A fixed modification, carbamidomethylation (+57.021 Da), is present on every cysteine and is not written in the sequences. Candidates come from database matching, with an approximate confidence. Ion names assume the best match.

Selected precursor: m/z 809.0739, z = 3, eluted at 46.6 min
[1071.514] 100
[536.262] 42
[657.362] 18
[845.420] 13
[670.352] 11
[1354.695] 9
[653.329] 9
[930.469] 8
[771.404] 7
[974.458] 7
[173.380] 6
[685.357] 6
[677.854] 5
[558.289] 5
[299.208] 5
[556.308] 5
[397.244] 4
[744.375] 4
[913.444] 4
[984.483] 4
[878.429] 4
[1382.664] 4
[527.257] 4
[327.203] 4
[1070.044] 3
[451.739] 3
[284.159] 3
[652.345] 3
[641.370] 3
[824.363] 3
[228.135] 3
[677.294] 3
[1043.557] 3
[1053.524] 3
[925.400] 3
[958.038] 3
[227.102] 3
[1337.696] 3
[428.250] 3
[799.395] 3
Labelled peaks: 558.289 = y4; 744.375 = y5 +W; 845.420 = y6 +T; 974.458 = y7 +E; 1071.514 = y8 +P; 536.262 = y8(2+); 1382.664 = y11 +N[Ammonia-loss]LT; 878.429 = y14(2+) +PYL; 228.135 = b3 +LGG; 327.203 = b4 +V; 428.250 = b5 +T; 556.308 = b6 +Q; 670.352 = b7 +N; 930.469 = b9 +PY; 1043.557 = b10 +L; 1354.695 = b13 +N[Ammonia-loss]LT; 527.257 = y8-H2O(2+); 652.345 = b7-H2O; 653.329 = b7-NH3; 913.444 = b9-NH3; 299.208 = a4; 227.102 = PE internal; 677.294 = PETWY internal; 685.357 = PYLN[Ammonia-loss]LT internal; 824.363 = PETWYF internal
Call: LGGVTQNPYLN[Ammonia-loss]LTPETWYFTK (favoured, 70%); alternatively anything else (outside chance, 30%)
Neutral mass: 2424.200 Da

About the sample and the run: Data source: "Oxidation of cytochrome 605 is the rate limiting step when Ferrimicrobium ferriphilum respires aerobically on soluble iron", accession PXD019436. The sample was sourced from Ferrimicrobium acidiphilum DSM 19497. Recorded for this sample: strain: DSM 19497; material: cells. Enzyme used for proteolysis: trypsin. The measurements used Orbitrap Fusion as the mass spectrometer and HCD for fragmentation.